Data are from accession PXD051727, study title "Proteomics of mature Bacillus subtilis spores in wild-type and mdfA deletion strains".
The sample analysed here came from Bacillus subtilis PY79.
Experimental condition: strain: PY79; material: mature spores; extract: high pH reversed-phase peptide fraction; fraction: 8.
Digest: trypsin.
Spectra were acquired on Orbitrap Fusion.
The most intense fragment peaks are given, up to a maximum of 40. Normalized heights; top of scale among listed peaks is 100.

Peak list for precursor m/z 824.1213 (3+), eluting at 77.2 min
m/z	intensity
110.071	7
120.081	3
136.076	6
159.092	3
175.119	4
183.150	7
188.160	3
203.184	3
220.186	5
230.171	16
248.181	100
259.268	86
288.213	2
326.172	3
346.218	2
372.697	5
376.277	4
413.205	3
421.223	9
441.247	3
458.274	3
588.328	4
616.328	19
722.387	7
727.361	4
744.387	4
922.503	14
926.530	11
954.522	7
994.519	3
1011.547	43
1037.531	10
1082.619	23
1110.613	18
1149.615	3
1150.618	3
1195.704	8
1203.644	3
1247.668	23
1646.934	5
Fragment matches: 175.119 -> y(1)+ | 458.274 -> y(4)+ | 722.387 -> y(6)+ | 922.503 -> y(8)+ | 1037.531 -> y(9)+ | 1150.618 -> y(10)+ | 1247.668 -> y(11)+ | 616.328 -> b(3)+ | 744.387 -> b(4)+ | 372.697 -> b(4)++ | 421.223 -> b(5)++ | 954.522 -> b(6)+ | 1011.547 -> b(7)+ | 1110.613 -> b(8)+ | 441.247 -> y(4)-NH3+ | 727.361 -> b(4)-NH3+ | 994.519 -> b(7)-NH3+ | 588.328 -> a(3)+ | 926.530 -> a(6)+ | 1082.619 -> a(8)+ | 326.172 -> int(PID) | 413.205 -> int(PIDS) | 136.076 -> Imm-Y | 230.171 -> intact tag
What it could be:
  [TMT6plex]-RDDQPIGVIPIDSIYTPVSR (99%)
Elemental formula: C107[13C]4H181N28[15N]O34 | Theoretical neutral mass: 2469.3430 Da | Error: -0.4 ppm | Bonds covered: 13 of 19 | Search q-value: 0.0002 | From protein: DNA-directed RNA polymerase subunit alpha (rpoA, P20429) | Position in protein: 156-175 | Organism: Bacillus subtilis | Measured neutral mass: 2469.342 Da